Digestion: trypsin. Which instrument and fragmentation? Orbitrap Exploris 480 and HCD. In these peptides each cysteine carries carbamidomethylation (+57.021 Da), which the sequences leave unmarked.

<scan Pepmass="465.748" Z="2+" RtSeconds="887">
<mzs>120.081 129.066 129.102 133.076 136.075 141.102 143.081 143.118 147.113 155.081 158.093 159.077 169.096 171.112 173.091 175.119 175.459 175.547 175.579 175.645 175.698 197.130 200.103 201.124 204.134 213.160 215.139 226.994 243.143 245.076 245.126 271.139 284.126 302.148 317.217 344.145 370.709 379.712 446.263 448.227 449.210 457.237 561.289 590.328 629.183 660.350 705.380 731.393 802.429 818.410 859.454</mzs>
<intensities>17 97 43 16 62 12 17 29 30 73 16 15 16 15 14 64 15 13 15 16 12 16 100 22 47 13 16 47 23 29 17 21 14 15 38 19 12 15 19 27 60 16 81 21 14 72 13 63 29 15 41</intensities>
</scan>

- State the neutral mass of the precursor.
  929.481 Da, which is the difference m/z − 1.00728 multiplied by 2.

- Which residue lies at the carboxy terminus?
  That is lysine (K).

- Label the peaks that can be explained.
  147.113 [y1 +K]; 204.134 [y2 +G]; 317.217 [y3 +L]; 446.263 [y4 +E]; 561.289 [y5 +D]; 660.350 [y6 +V]; 731.393 [y7 +A]; 802.429 [y8 +A]; 859.454 [y9 +G]; 129.066 [b2 +AG]; 200.103 [b3 +A]; 271.139 [b4 +A]; 129.102 [y1-H2O]; 243.143 [a4]; 457.237 [precursor-NH3++]; 143.081 [int AA]; 143.118 [int AV-CO]; 171.112 [int AV]; 245.076 [int DE]; 344.145 [int VDE]

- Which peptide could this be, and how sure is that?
  AGAAVDELGK
ID confidence: 99%

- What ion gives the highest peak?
  At m/z 200.103 the ion is b3, which denotes the first 3 residues (AGA), charge 1+.

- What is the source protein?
  Phosphatidylethanolamine-binding protein 1 (PEBP1, P30086), residues 30 to 39.